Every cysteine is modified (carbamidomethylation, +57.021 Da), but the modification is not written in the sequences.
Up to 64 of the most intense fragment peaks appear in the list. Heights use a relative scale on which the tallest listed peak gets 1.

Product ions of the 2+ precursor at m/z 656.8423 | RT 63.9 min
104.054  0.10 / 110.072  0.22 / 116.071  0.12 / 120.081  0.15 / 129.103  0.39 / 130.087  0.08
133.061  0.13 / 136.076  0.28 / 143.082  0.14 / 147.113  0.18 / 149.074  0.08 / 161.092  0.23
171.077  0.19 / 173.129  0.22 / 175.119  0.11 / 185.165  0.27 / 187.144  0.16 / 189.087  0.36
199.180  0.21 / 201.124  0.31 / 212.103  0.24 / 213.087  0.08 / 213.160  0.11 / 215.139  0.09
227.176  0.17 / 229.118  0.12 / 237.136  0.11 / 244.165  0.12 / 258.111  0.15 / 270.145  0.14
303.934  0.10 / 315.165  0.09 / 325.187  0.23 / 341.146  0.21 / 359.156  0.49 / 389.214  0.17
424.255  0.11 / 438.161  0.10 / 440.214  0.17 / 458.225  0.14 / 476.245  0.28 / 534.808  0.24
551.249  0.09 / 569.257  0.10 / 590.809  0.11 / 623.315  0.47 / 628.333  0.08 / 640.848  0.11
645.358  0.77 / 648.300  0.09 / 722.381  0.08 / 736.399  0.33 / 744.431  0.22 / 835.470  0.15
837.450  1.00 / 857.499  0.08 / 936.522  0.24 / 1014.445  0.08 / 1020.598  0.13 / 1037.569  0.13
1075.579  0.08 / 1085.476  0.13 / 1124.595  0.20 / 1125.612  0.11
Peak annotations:
| m/z | ion |
|---|---|
| 147.113 | y1 |
| 389.214 | y5 |
| 476.245 | y6 |
| 623.315 | y7 |
| 736.399 | y8 |
| 936.522 | y10 |
| 1037.569 | y11 |
| 1124.595 | y12 |
| 189.087 | b2 |
| 129.103 | y1-H2O |
| 130.087 | y1-NH3 |
| 201.124 | y2-NH3 |
| 315.165 | y4-NH3 |
| 171.077 | b2-H2O |
| 258.111 | b3-H2O |
| 359.156 | b4-H2O |
| 458.225 | b5-H2O |
| 161.092 | a2 |
| 187.144 | int(TL-CO) |
| 215.139 | int(TL) |
| 120.081 | imm F |
What it could be:
* STSTVTLFSGGGAK, 99%
PTMs: none
Molecular formula: C56H93N15O21
Precursor error: +2.3 ppm
Explained intensity: 39%
Bond coverage: 8 of 13
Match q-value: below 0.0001
Source protein: Myocardial zonula adherens protein (Myzap, Q3UIJ9)
Location: 4-17
Protein's organism: Mus musculus
Observed mass: 1311.670 Da
Order taken from the database: S1-T2, V5-T6, G10-A13

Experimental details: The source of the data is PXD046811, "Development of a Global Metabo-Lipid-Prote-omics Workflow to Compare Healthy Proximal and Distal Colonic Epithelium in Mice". Derived from Mus musculus. Experimental condition: genotype: wild type; health: healthy. Proteins were proteolysed with trypsin. Measured on Q Exactive HF-X (HCD).